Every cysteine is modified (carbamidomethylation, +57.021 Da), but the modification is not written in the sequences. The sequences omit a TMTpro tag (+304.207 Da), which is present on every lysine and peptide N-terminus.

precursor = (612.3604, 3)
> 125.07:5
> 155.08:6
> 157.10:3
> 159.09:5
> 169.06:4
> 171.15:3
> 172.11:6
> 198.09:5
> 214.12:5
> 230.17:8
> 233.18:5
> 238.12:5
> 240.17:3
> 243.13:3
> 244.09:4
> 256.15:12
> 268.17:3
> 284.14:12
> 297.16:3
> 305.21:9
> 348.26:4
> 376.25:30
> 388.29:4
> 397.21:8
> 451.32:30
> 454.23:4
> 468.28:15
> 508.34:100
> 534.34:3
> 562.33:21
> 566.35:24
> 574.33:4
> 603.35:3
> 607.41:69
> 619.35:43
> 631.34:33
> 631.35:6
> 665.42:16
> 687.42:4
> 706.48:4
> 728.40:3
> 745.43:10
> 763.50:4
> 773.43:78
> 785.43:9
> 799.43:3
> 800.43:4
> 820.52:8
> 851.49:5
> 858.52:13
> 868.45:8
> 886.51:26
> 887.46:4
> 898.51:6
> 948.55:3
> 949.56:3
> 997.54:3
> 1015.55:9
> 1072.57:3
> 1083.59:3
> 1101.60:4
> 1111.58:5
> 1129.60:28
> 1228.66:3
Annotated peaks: 451.32 -> y(1), 508.34 -> y(2), 607.41 -> y(3), 706.48 -> y(4), 763.50 -> y(5), 820.52 -> y(6), 949.56 -> y(7), 376.25 -> b(1), 562.33 -> b(2), 619.35 -> b(3), 773.43 -> b(5), 886.51 -> b(6), 1015.55 -> b(7), 1072.57 -> b(8), 1129.60 -> b(9), 1228.66 -> b(10), 997.54 -> b(7)-H2O, 1111.58 -> b(9)-H2O, 348.26 -> a(1), 534.34 -> a(2), 745.43 -> a(5), 858.52 -> a(6), 1101.60 -> a(9), 155.08 -> internal-GP, 157.10 -> internal-GV, 214.12 -> internal-GGV, 243.13 -> internal-LE, 244.09 -> internal-EGG, 268.17 -> internal-PGL, 397.21 -> internal-PGLE, 454.23 -> internal-PGLEG, 159.09 -> Imm-W, 305.21 -> cleaved tag
First choice: AWGPGLEGGVVGK
P(correct): 99%
Mods: only the fixed ones
Elemental formula: C72[13C]14H137N17[15N]4O22
Calculated monoisotopic mass: 1834.0598 Da
Error: -0.2 ppm
Bond coverage: 11 of 12
Residues whose order the peaks leave open: P4-G5

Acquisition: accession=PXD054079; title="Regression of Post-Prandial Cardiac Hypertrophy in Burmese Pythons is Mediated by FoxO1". Sample organism: Python bivittatus. Recorded for this sample: material: heart ventricle tissue; mixed: pooled feeding timepoints (TMT multiplex). Peptides were produced with trypsin as the protease. Analysis was carried out on Q Exactive HF-X. Multiply charged fragments may be listed at their singly charged m/z, since the data were charge-deconvoluted.